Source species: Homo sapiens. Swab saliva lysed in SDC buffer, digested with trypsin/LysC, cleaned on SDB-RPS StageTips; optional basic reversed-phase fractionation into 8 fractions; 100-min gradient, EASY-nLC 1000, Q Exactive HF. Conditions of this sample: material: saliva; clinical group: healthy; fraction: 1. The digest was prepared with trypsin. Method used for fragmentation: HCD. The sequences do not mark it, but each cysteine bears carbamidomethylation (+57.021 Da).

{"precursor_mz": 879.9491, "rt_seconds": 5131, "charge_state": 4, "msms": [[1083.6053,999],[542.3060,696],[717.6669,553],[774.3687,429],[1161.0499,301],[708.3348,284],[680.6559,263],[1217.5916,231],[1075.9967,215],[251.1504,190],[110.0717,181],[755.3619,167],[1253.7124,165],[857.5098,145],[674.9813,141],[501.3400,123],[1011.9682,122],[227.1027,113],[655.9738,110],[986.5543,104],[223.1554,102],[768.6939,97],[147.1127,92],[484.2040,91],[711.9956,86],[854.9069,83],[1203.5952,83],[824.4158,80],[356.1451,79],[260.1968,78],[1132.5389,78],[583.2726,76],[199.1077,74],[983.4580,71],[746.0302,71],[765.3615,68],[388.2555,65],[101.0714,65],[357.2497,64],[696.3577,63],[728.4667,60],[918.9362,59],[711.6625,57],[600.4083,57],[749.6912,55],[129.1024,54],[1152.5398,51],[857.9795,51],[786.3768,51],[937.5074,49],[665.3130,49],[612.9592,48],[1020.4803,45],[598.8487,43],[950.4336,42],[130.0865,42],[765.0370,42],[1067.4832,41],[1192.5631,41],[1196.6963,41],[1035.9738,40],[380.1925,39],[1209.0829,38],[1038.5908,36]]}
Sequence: HLEQQEGQLEHLEHQEGQLGLPEQ(deam)QVLQLK (95%); or HLEQQEGQLEHLEHQEGQLGLPEQQ(deam)VLQLK (5%)
Localization is not certain.
Modifications: deamidation on Q24
Theoretical neutral mass: 3515.7645 Da
Share of listed intensity explained: 82%
From protein: Involucrin (IVL, P07476)
Precursor neutral mass: 3515.767 Da
Stretches of unproven order: H1-L2, Q4-Q8, L9-E10, L12-E13
Annotation, assuming the first: 101.0714 Q immonium | 110.0717 H immonium | 129.1024 y1-H2O+ | 130.0865 y1-NH3+ | 147.1127 y1+ | 199.1077 internal-PE-CO | 223.1554 a2+ | 227.1027 internal-PE | 251.1504 b2+ | 260.1968 y2+ | 356.1451 internal-PEQ(deam) | 380.1925 b3+ | 388.2555 y3+ | 484.2040 internal-PEQ(deam)Q | 501.3400 y4+ | 542.3060 y9++ | 583.2726 internal-PEQ(deam)QV | 598.8487 y10++ | 600.4083 y5+ | 612.9592 b15+++ | 655.9738 b16+++ | 665.3130 b11++ | 674.9813 b17+++ | 696.3577 internal-PEQ(deam)QVL | 717.6669 b18+++ | 728.4667 y6+ | 755.3619 b19+++ | 774.3687 b20+++ | 786.3768 b13++ | 854.9069 b14++ | 857.5098 y7+ | 918.9362 b15++ | 950.4336 b8+ | 983.4580 b16++ | 986.5543 y8+ | 1011.9682 b17++ | 1067.4832 b18-NH3++ | 1075.9967 b18++ | 1083.6053 y9+ | 1132.5389 b19++ | 1152.5398 b20-NH3++ | 1161.0499 b20++ | 1192.5631 b10+ | 1196.6963 y10+ | 1209.0829 b21-NH3++ | 1217.5916 b21++ | 1253.7124 y11+